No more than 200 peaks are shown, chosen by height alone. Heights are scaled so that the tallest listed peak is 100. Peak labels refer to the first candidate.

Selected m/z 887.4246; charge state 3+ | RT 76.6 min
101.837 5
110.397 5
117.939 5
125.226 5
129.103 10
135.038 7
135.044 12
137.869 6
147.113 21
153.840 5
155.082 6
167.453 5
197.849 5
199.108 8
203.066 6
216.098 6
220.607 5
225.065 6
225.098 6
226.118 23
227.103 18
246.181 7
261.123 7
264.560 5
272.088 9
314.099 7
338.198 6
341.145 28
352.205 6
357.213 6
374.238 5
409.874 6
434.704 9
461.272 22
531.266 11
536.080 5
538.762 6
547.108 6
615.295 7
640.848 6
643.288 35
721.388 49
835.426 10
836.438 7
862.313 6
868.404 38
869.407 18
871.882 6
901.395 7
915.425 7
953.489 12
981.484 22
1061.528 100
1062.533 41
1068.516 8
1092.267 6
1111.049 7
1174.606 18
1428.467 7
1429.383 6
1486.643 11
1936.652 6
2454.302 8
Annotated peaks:
147.113  y1 +K
246.181  y2 +V
374.238  y3 +Q
461.272  y4 +S
721.388  y6 +PY
835.426  y7 +N
1061.528  y9 +PE
531.266  y9++
1174.606  y10 +L
643.288  b7
868.404  b10 +PGA
434.704  b10++
981.484  b11 +L
1068.516  b12 +S
1486.643  b16
129.103  y1-H2O
357.213  y3-NH3
615.295  a7
953.489  a11
155.082  internal-PG
199.108  internal-PE-CO
203.066  internal-SD
216.098  internal-SQ
226.118  internal-PGA
227.103  internal-PE
261.123  internal-PY
341.145  internal-PEN
869.407  b10 13C
1062.533  y9 13C
Proposed peptide: GGNNRGSPGALSSDSELPENPYSQVK 90%
Modifications: none; Elemental formula: C110H174N34O43; Calculated mass: 2659.2474 Da; Precursor mass error: +1.7 ppm; Bond coverage: 12 of 25; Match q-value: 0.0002; From protein: Cingulin (Cgn, P59242); Precursor neutral mass: 2659.252 Da

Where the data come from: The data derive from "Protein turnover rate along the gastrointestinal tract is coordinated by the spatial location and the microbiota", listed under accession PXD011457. Source species: Mus musculus. Recorded for this sample: fraction: SAX fraction pH 11. Protease for the digest: trypsin. MS/MS fragmentation: HCD.